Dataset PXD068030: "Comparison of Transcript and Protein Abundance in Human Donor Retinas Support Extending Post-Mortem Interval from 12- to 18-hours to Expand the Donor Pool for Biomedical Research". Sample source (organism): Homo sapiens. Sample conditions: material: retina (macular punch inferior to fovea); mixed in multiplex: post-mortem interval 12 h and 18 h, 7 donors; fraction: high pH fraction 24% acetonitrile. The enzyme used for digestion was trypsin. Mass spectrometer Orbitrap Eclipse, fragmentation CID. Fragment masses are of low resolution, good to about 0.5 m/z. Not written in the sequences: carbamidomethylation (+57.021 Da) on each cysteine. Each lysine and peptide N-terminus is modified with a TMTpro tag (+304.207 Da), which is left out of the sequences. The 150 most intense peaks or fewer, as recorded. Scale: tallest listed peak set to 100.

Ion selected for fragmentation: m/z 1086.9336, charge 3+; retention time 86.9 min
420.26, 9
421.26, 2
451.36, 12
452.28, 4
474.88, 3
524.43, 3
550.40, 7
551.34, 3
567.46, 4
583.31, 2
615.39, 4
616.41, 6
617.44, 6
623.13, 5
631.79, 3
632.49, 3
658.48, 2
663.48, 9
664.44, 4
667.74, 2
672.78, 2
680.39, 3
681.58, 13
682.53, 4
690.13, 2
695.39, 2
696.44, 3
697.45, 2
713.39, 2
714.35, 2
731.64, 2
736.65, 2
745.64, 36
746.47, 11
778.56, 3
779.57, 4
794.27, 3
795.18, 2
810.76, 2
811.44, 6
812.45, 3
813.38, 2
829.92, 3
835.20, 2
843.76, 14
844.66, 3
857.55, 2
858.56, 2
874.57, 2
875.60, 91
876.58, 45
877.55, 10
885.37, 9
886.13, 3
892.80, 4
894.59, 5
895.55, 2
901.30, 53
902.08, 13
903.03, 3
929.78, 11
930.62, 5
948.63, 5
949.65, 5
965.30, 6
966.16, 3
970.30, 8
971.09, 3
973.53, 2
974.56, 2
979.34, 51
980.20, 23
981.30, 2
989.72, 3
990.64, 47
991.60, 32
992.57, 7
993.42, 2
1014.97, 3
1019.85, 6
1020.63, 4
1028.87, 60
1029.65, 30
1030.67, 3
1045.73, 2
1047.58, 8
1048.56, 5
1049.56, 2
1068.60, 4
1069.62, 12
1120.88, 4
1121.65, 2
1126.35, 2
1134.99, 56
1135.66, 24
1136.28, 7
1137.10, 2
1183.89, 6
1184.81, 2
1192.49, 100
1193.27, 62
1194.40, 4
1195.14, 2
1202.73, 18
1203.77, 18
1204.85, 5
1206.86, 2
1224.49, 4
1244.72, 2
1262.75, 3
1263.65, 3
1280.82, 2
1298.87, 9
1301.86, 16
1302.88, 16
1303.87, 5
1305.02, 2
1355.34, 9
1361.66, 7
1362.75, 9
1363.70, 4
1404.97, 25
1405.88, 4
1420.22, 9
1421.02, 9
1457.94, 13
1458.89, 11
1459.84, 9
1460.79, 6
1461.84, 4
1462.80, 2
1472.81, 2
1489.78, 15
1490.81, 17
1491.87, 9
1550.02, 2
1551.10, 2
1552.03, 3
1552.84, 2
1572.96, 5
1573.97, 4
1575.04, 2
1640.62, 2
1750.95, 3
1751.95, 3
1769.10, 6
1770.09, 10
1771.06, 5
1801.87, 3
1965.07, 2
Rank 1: DYIDHVSQVQ(+0.98)PVDGVVLVDPDLVK, 0.40 / DYIDHVSQ(+0.98)VQPVDGVVLVDPDLVK, 0.20 / something unlisted, 0.40
The peaks do not settle the modification site.
Annotation (best match): 420.26 [b1], 421.26 [b1 iso1], 451.36 [y1], 452.28 [y1 iso1], 550.40 [y2], 551.34 [y2 iso1], 583.31 [b2], 663.48 [y3], 664.44 [y3 iso1], 681.58 [b9++], 696.44 [b3], 778.56 [y4], 811.44 [b4], 812.45 [b4 iso1], 843.76 [b12++], 857.55 [y5-H2O], 875.60 [y5], 876.58 [y5 iso1], 885.37 [y14++], 901.30 [b13++], 929.78 [b14++], 948.63 [b5], 979.34 [b15++], 990.64 [y6], 991.60 [y6 iso1], 1028.87 [b16++], 1047.58 [b6], 1048.56 [b6 iso1], 1134.99 [b18++], 1192.49 [b19++], 1202.73 [y8], 1262.75 [b8], 1298.87 [b21++], 1301.86 [y9], 1302.88 [y9 iso1], 1355.34 [b22++], 1361.66 [b9], 1404.97 [b23++], 1420.22 [y23++], 1457.94 [y11], 1458.89 [y11 iso1], 1490.81 [b10], 1491.87 [b10 iso1], 1572.96 [y12], 1573.97 [y12 iso1], 1769.10 [y14], 1801.87 [b13]